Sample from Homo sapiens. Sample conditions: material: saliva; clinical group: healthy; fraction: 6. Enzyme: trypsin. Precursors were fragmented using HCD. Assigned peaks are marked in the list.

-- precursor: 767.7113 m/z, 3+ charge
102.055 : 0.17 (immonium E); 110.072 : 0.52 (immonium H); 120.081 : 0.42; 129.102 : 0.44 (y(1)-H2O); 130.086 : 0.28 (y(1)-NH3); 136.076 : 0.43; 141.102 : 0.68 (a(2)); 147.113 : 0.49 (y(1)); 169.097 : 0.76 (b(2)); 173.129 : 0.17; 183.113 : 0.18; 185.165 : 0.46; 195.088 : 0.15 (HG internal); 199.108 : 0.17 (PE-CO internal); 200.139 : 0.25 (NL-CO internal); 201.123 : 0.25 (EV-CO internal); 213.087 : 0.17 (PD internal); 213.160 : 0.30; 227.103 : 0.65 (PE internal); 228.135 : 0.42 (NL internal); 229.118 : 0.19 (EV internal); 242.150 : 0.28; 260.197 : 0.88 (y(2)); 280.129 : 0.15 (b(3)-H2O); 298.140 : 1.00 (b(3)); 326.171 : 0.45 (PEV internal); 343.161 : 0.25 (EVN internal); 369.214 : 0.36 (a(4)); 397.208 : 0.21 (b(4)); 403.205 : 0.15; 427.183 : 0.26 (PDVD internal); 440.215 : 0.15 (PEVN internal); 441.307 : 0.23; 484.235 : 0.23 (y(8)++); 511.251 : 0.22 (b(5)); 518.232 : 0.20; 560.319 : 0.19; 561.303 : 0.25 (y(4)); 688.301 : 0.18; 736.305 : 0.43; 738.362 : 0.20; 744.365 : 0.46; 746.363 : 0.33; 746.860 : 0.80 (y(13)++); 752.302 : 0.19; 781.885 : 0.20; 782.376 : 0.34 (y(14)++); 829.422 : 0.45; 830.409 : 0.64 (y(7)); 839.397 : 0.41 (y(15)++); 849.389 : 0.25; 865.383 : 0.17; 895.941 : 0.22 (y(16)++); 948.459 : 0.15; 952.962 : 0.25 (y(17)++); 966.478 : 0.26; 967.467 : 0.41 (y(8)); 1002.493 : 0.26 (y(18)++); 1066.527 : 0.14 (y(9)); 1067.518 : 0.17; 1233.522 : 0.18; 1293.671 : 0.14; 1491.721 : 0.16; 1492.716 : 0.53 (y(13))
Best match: APEVNLNAPDVDVHGPDWN[+0.9840]LK, 99%
Modifications: deamidation on N19
Chemical formula: C102H153N27O34
Mass error: +2.1 ppm
Share of listed intensity explained: 67%
Cleavages seen: 13 of 20
Protein match: Neuroblast differentiation-associated protein AHNAK (AHNAK, Q09666)
Species: Homo sapiens
Measured neutral mass: 2300.112 Da